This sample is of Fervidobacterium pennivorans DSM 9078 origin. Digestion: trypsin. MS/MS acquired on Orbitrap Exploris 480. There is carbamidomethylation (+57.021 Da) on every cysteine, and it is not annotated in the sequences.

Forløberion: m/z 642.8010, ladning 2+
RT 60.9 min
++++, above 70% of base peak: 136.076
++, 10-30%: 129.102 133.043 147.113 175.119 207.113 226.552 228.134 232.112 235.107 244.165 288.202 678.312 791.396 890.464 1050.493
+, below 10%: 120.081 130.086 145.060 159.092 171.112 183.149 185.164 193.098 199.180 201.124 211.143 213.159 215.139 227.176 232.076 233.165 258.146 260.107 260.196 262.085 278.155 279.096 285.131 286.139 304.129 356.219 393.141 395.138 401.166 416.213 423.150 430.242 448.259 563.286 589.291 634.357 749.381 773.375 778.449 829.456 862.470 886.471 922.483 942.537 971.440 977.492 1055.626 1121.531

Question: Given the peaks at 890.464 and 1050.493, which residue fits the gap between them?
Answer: Subtraction gives 160.029, which matches the residue mass of cysteine (C) with carbamidomethylation (160.031).

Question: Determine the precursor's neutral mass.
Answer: Neutral mass = 2 × (m/z − 1.00728) = 1283.587 Da.

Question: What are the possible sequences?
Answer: YACVIDDGLMK (almost certain)

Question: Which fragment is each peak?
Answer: 147.113 [y(1)+] | 278.155 [y(2)+] | 448.259 [y(4)+] | 563.286 [y(5)+] | 678.312 [y(6)+] | 791.396 [y(7)+] | 890.464 [y(8)+] | 1050.493 [y(9)+] | 1121.531 [y(10)+] | 235.107 [b(2)+] | 395.138 [b(3)+] | 129.102 [y(1)-H2O+] | 130.086 [y(1)-NH3+] | 207.113 [a(2)+] | 171.112 [GL internal] | 185.164 [VI-CO internal] | 213.159 [VI internal] | 232.076 [AC internal] | 232.112 [CV-CO internal] | 260.107 [CV internal] | 286.139 [DGL internal] | 401.166 [IDDG internal] | 133.043 [imm(C(cam))] | 136.076 [imm(Y)]

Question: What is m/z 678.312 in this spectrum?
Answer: m/z 678.312 is identified as y(6)+, representing the last 6 residues (DDGLMK), charge 1+.

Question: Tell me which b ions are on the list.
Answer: b2 and b3.

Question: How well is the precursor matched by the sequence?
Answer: Taking 642.8018 as the calculated m/z, the error equals -1.2 ppm.

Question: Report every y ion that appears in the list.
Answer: y1, y2, y4, y5, y6, y7, y8, y9 and y10.